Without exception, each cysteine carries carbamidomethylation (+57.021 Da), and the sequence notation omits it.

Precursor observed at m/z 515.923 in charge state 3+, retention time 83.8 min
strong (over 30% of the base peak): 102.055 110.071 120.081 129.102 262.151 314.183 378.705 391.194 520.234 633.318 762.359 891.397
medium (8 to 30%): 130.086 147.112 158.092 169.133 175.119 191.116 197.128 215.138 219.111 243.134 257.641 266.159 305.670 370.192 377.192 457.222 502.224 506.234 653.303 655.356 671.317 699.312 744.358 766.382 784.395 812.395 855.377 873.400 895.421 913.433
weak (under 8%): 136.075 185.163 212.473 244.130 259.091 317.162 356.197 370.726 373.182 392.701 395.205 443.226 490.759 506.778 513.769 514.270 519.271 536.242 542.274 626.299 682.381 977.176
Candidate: HKEFLEELEESR [very strong, 99%]
PTMs: none; Chemical formula: C67H104N18O24; Calculated monoisotopic mass: 1544.7471 Da; Backbone bonds with an ion: 10 of 11; Protein's organism: Mus musculus; Residues the ladder does not order: H1-K2
Fragment ions:
| m/z | ion |
|---|---|
| 520.234 | y4 |
| 633.318 | y5 |
| 762.359 | y6 |
| 120.081 | imm. F |
| 262.151 | y2 |
| 391.194 | y3 |
| 110.071 | imm. H |
| 891.397 | y7 |
| 102.055 | imm. E |
| 175.119 | y1 |
| 502.224 | y4-H2O |
| 873.400 | y7-H2O |
| 784.395 | b6 |
| 655.356 | b5 |
| 744.358 | y6-H2O |
| 158.092 | y1-NH3 |
| 457.222 | b7 2+ |
| 913.433 | b7 |
| 243.134 | int. LE |
| 766.382 | b6-H2O |
| 266.159 | b2 |
| 377.192 | b3-H2O |
| 215.138 | int. LE-CO |
| 895.421 | b7-H2O |
| 259.091 | int. EE |
| 392.701 | b6 2+ |
| 395.205 | b3 |
| 373.182 | y3-H2O |
| 514.270 | b8 2+ iso1 |
| 513.769 | b8 2+ |
| 542.274 | b4 |
| 317.162 | y5 2+ |

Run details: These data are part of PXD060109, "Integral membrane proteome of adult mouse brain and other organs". The analysed material came from Mus musculus. Protease used: trypsin.